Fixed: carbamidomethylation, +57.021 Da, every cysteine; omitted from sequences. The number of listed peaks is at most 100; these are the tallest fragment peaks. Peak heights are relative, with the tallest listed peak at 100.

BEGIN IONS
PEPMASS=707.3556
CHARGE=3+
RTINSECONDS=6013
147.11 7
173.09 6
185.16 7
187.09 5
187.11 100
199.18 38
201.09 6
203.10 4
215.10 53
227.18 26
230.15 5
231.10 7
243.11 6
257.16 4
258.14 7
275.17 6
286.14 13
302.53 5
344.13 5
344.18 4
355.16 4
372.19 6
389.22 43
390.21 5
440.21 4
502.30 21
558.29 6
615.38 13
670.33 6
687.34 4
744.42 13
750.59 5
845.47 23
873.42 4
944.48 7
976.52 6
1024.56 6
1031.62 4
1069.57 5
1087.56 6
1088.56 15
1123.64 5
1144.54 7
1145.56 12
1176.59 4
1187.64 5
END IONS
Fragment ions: 147.11 (y(1)), 275.17 (y(2)), 389.22 (y(3)), 502.30 (y(4)), 615.38 (y(5)), 744.42 (y(6)), 845.47 (y(7)), 976.52 (y(8)), 1176.59 (y(10)), 215.10 (b(2)), 286.14 (b(3)), 873.42 (b(9)), 1144.54 (b(12)), 257.16 (y(2)-H2O), 372.19 (y(3)-NH3), 440.21 (b(5)-H2O), 187.11 (a(2)), 258.14 (a(3)), 173.09 (internal AT), 199.18 (internal LL-CO), 201.09 (internal AE), 203.10 (internal TE-CO), 227.18 (internal LL), 230.15 (internal TK), 231.10 (internal TE), 243.11 (internal NQ)
Proposed peptide: DVATATKDAAAEMTELLNQK
Match confidence: 0.99
Elemental formula: C88H150N24O34S | Explained intensity: 78% | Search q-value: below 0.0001 | Precursor neutral mass: 2119.045 Da

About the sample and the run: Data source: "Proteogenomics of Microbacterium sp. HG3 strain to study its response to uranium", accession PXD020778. Species: Microbacterium sp. Recorded for this sample: strain: HG3. The protease here was trypsin. Run on Q Exactive HF.